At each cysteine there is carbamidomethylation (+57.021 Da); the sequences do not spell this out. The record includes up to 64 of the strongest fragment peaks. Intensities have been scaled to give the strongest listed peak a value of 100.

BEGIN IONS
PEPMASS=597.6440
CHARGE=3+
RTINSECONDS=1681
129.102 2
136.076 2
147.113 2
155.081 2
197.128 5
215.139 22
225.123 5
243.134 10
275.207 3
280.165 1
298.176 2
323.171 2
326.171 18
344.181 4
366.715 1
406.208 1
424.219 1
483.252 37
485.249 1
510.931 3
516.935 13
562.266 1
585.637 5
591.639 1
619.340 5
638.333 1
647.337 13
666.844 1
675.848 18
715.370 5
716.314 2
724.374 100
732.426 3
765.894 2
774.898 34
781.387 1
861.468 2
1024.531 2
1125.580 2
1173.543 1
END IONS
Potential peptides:
1. EITPGPATYEISQEKK, very strong
Modifications: none
Monoisotopic mass: 1789.9098 Da
Precursor mass error: +0.2 ppm
Precursor neutral mass: 1789.910 Da
Order not fixed by the main ion series: E1-I2, P6-A7, S12-E14
Assignments:
147.113: y1
275.207: y2
619.340: y5
732.426: y6
366.715: y6^2
861.468: y7
1024.531: y8
1125.580: y9
647.337: y11^2
675.848: y12^2
724.374: y13^2
483.252: y13^3
774.898: y14^2
516.935: y14^3
243.134: b2
344.181: b3
129.102: y1-H2O
638.333: y11-H2O^2
666.844: y12-H2O^2
715.370: y13-H2O^2
765.894: y14-H2O^2
225.123: b2-H2O
326.171: b3-H2O
215.139: a2
591.639: precursor-H2O^3
155.081: internal PG
323.171: internal PGPA
424.219: internal PGPAT
136.076: imm Y

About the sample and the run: Sample details: run type: standard. Note that fragmentation was by HCD. Origin: chemical peptide synthesis.